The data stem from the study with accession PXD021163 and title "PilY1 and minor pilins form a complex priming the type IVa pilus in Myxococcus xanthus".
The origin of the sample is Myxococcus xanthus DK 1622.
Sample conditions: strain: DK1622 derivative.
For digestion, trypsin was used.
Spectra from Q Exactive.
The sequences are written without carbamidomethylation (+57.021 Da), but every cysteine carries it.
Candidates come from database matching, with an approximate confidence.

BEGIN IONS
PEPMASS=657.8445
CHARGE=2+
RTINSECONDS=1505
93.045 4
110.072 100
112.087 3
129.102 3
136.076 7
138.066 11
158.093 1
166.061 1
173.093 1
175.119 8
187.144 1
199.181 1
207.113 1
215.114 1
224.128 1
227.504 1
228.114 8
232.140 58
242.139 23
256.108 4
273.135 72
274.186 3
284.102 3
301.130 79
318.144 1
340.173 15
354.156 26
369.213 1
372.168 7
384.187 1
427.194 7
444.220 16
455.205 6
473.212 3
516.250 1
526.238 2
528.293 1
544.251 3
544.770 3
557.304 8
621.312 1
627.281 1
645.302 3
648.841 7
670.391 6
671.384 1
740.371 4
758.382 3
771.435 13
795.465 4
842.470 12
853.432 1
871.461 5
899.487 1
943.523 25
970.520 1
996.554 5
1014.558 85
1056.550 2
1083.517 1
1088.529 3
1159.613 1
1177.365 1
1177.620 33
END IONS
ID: HYATATLLPDGR
Reliability: 99%
Modifications: none
Chemical formula: C58H91N17O18
Monoisotopic mass: 1313.6728 Da
Error: +1.3 ppm
Measured neutral mass: 1313.674 Da
Stretches of unproven order: P9-D10
Marked peaks: 175.12 -> y1 +R | 232.14 -> y2 +G | 444.22 -> y4 +PD | 557.30 -> y5 +L | 670.39 -> y6 +L | 771.44 -> y7 +T | 842.47 -> y8 +A | 943.52 -> y9 +T | 1014.56 -> y10 +A | 1177.62 -> y11 +Y | 301.13 -> b2 +HY | 372.17 -> b3 +A | 473.21 -> b4 +T | 544.25 -> b5 +A | 645.30 -> b6 +T | 758.38 -> b7 +L | 871.46 -> b8 +L | 158.09 -> y1-NH3 | 215.11 -> y2-NH3 | 427.19 -> y4-NH3 | 996.55 -> y10-H2O | 1159.61 -> y11-H2O | 354.16 -> b3-H2O | 455.21 -> b4-H2O | 526.24 -> b5-H2O | 627.28 -> b6-H2O | 740.37 -> b7-H2O | 273.14 -> a2 | 648.84 -> precursor-H2O(2+) | 173.09 -> AT internal | 110.07 -> imm(H) | 112.09 -> imm(R-NH3) | 136.08 -> imm(Y)